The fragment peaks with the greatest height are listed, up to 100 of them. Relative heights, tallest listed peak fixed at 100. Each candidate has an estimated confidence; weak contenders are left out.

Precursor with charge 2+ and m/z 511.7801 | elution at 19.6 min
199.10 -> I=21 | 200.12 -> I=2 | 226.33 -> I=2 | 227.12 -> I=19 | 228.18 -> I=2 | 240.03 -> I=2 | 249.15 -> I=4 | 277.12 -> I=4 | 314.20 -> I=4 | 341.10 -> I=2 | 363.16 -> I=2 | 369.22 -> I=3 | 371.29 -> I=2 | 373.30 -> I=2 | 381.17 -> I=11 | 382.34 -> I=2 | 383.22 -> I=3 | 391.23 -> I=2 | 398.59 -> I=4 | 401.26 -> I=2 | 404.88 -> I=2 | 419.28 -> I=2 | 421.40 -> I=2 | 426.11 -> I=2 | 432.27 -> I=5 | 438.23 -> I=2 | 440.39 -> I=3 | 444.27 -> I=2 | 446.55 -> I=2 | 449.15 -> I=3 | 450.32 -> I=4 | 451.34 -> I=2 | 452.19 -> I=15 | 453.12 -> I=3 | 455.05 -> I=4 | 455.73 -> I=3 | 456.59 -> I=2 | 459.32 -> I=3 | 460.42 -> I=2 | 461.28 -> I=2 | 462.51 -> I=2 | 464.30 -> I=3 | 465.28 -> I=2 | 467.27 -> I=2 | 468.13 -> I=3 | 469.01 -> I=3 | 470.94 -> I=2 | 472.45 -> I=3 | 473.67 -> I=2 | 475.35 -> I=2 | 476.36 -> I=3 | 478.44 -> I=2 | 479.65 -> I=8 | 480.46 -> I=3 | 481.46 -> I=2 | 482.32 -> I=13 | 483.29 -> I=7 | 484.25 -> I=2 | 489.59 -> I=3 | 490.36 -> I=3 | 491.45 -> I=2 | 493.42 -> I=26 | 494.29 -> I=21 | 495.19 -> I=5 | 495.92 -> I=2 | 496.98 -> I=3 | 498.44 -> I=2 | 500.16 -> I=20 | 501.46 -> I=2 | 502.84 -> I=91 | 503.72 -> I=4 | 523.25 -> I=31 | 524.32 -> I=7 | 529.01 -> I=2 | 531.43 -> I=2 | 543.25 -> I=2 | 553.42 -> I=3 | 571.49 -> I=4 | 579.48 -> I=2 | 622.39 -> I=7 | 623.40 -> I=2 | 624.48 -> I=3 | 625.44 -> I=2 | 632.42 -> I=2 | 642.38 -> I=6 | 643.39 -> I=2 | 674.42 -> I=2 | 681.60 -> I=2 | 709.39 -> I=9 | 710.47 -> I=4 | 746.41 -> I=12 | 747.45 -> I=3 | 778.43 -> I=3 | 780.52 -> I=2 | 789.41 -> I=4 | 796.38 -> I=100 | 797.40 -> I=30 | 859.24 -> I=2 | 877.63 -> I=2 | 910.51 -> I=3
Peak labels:
| m/z | ion |
|---|---|
| 381.17 | y3 +SM(+15.99)K |
| 452.19 | y4 +A |
| 523.25 | y5 +A |
| 622.39 | y6 +V |
| 709.39 | y7 +S |
| 796.38 | y8 +S |
| 227.12 | b2 +LI |
| 314.20 | b3 +S |
| 500.16 | b5 +SV |
| 571.49 | b6 +A |
| 642.38 | b7 +A |
| 277.12 | y2-NH3 |
| 778.43 | y8-H2O |
| 383.22 | b4-H2O |
| 482.32 | b5-H2O |
| 553.42 | b6-H2O |
| 199.10 | a2 |
| 502.84 | precursor-H2O(2+) |
| 382.34 | y3 iso1 |
| 453.12 | y4 iso1 |
| 524.32 | y5 iso1 |
| 623.40 | y6 iso1 |
| 643.39 | b7 iso1 |
| 710.47 | y7 iso1 |
| 797.40 | y8 iso1 |
Matches:
- LISSVAASM(+15.99)K (0.99)
Theoretical neutral mass: 1021.5478 Da
Explained intensity: 63%
Backbone bonds with an ion: 6 of 9
Measured neutral mass: 1021.546 Da

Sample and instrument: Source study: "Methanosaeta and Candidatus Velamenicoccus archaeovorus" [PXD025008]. Sample details: run type: fraction series; organism: Methanosaeta and Candidatus Velamenicoccus archaeovorus (enrichment culture); material: cells; medium: methanogenic medium with limonene as carbon source; fraction: gel slice 02. Digestion was done with trypsin. These are CID spectra acquired on LTQ Orbitrap Velos. Fragment tolerance: 0.5 m/z.